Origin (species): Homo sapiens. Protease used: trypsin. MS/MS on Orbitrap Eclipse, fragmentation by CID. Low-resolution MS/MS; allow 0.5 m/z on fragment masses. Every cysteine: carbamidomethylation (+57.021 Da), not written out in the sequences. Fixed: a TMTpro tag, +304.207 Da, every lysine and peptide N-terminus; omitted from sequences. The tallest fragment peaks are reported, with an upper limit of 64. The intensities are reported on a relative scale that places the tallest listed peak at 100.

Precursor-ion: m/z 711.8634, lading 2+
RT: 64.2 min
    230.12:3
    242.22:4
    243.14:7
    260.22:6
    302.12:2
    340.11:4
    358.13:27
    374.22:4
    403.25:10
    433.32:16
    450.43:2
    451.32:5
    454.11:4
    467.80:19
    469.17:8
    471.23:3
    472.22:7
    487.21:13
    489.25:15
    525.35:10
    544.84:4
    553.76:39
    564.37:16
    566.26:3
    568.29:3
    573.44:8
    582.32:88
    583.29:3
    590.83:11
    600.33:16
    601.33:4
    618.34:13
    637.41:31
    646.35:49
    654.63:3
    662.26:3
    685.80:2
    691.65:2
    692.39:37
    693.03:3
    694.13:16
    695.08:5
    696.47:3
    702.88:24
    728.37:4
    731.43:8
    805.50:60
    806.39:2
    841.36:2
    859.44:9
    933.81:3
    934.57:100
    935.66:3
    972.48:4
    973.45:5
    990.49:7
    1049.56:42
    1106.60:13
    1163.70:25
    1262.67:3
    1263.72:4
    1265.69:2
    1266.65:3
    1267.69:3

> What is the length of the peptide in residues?
A total of 10 residues.

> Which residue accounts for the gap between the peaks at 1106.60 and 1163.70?
The separation is 57.10, consistent with glycine (G) at residue mass 57.02.

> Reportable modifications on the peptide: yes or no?
No reportable modification.

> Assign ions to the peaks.
934.57,b5
805.50,b4
1049.56,b6
692.39,b3
1163.70,b8
702.88,precursor-H2O^2
433.32,b1
600.33,y6-H2O
564.37,b2
489.25,y5
618.34,y6
1106.60,b7
859.44,y8
731.43,y7
243.14,y2-NH3
472.22,y5-NH3
990.49,y9
260.22,y2
973.45,y9-NH3
374.22,y4
242.22,y2-H2O
1263.72,a9
972.48,y9-H2O
935.66,b5 iso1
471.23,y5-H2O
841.36,y8-H2O
806.39,b4 iso1

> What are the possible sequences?
QMQLEDGGQL (confidence 99%)